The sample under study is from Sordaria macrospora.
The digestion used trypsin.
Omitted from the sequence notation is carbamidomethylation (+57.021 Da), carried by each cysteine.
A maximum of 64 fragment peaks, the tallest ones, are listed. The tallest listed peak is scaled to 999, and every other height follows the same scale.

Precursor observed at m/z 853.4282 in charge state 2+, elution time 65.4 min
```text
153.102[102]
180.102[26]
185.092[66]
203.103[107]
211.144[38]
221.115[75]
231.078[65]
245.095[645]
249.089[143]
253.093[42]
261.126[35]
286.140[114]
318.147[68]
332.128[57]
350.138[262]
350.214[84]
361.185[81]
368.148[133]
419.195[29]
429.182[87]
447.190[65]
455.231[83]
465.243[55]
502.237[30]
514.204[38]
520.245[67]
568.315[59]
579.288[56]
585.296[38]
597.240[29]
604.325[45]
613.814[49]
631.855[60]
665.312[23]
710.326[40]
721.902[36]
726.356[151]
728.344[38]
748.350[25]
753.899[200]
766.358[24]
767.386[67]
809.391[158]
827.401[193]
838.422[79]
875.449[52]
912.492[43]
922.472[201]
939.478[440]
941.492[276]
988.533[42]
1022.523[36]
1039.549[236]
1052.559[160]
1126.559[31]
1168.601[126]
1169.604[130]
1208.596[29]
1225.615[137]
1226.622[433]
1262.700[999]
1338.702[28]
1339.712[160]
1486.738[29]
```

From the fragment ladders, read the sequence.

Given a precursor m/z of 853.4282 and a charge of 2+, the neutral mass equals 1704.842 Da.

y ladder as read from the C-terminus, with water plus a proton (19.018) as the base:
y2 221.115: +202.097 = a mass that would fit A + M, or T + T
y3 368.148: +147.033 = M(+15.99)
y 766.358: +398.210 = an unread stretch
Subtract the last y ion from the whole peptide (MH+): 939.49 = an unread stretch

b series read N-terminus first; origin at a proton (1.007):
b 350.214: +349.207 = an unread stretch
b 465.243: +115.029 = D
b 579.288: +114.045 = N
b 726.356: +147.068 = F
b 827.401: +101.045 = T
b 1039.549: +212.148 = a mass that would fit L/I + V
b 1168.601: +129.052 = E
b 1225.615: +57.014 = G
b 1338.702: +113.087 = L/I
Step from the final b ion to the whole peptide (MH+ - H2O): 349.14 = a mass that would fit W + Y

Given the precursor mass, the b ion at 827.401 and the y ion at 766.358 break bonds that are 113.10 apart: L/I
Given the precursor mass, the b ion at 1039.549 and the y ion at 766.358 break bonds that are 99.05 apart: V

Sequence with mass gaps: [gap 349.207]DNFTLVEGLM[Oxidation][gap 202.097]. L is written for L/I.

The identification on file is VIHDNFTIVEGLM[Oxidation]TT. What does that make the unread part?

349.207 = VIH (calculated 349.211)
202.097 = TT (calculated 202.095)
Whole peptide: calculated 1704.839 Da, measured 1704.842.

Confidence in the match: 99%
Ions assigned: 203.10 y(2)-H2O | 221.12 y(2) | 286.14 VEG internal | 318.15 GLM[Oxidation] internal | 350.14 y(3)-H2O | 350.21 b(3) | 368.15 y(3) | 419.20 GLM[Oxidation]T internal | 447.19 EGLM[Oxidation] internal | 465.24 b(4) | 514.20 HDNF internal | 520.25 y(5)-H2O | 579.29 b(5) | 726.36 b(6) | 748.35 y(7)-H2O | 766.36 y(7) | 809.39 b(7)-H2O | 827.40 b(7) | 922.47 b(8)-H2O | 1022.52 b(9)-NH3 | 1039.55 b(9) | 1168.60 b(10) | 1169.60 b(10) M+1 | 1208.60 b(11)-NH3 | 1225.62 b(11) | 1338.70 b(12)